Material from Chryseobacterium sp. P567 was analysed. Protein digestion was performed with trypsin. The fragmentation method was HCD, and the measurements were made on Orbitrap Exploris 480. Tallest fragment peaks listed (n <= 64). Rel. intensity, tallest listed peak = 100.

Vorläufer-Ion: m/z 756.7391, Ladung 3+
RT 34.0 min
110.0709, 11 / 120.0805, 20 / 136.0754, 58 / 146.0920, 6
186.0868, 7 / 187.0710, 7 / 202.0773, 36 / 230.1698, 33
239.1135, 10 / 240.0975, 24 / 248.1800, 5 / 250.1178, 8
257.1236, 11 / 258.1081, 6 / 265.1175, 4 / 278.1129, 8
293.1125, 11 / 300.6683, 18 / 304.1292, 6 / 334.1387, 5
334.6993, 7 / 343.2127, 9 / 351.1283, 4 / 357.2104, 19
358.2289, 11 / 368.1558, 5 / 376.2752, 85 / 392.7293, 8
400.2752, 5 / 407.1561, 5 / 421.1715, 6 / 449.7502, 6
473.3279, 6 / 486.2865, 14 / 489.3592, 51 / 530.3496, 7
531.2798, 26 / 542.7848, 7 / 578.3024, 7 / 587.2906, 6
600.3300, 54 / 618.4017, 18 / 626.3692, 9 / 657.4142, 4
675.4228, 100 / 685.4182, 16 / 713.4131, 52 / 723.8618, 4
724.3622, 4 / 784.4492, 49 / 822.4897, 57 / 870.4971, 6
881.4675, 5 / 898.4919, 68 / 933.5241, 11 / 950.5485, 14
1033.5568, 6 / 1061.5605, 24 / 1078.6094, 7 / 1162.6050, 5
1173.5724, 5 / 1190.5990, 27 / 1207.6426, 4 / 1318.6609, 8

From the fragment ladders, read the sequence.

Precursor neutral mass is 2267.195 Da (m/z 756.7391, charge state 3+).

y ladder as read from the C-terminus, with water plus a proton (19.018) as the base:
y1 376.2752: +357.2574 = K(+229.16)
y2 489.3592: +113.0840 = L/I
y3 618.4017: +129.0425 = E
y4 675.4228: +57.0211 = G
y5 822.4897: +147.0669 = F
y6 950.5485: +128.0588 = Q
y7 1078.6094: +128.0609 = Q
y8 1207.6426: +129.0332 = E
From the last y ion to the whole peptide (MH+): 1060.56 = a stretch that the mass alone does not identify

From a start of one proton (1.007), the b ions read from the N-terminal end:
b1 358.2289: +357.2216 = Q with the terminal +229.16
b2 486.2865: +128.0576 = Q
b3 600.3300: +114.0435 = N
b4 713.4131: +113.0831 = L/I
b5 784.4492: +71.0361 = A
b6 898.4919: +114.0427 = N
b7 1061.5605: +163.0686 = Y
b8 1190.5990: +129.0385 = E
b9 1318.6609: +128.0619 = Q

We match the spectrum to [TMT6plex]-QQNIANYEQQFGEIK[TMT6plex], calculated mass 2267.195 Da. Telling L from I takes more than these masses.

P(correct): 0.99
Peak identities:
ion	m/z
y4	675.4228
y1	376.2752
b6	898.4919
imm. Y	136.0754
y5	822.4897
b3	600.3300
b4	713.4131
y2	489.3592
b5	784.4492
cleaved tag	230.1698
b8	1190.5990
internal-EQ-H2O	240.0975
b7	1061.5605
imm. F	120.0805
y3	618.4017
a4	685.4182
b2	486.2865
y6	950.5485
b1	358.2289
internal-YE	293.1125
internal-QQ	257.1236
y6-NH3	933.5241
b9	1318.6609
internal-NY	278.1129
internal-NY-CO	250.1178
y7	1078.6094
internal-GE	187.0710
internal-AN	186.0868
a6	870.4971
internal-EQ	258.1081
internal-YEQ	421.1715
a7	1033.5568
internal-NYE	407.1561
b6-NH3	881.4675
internal-FGE	334.1387
a8	1162.6050
b8-NH3	1173.5724
internal-YE-CO	265.1175
y4-H2O	657.4142
y8	1207.6426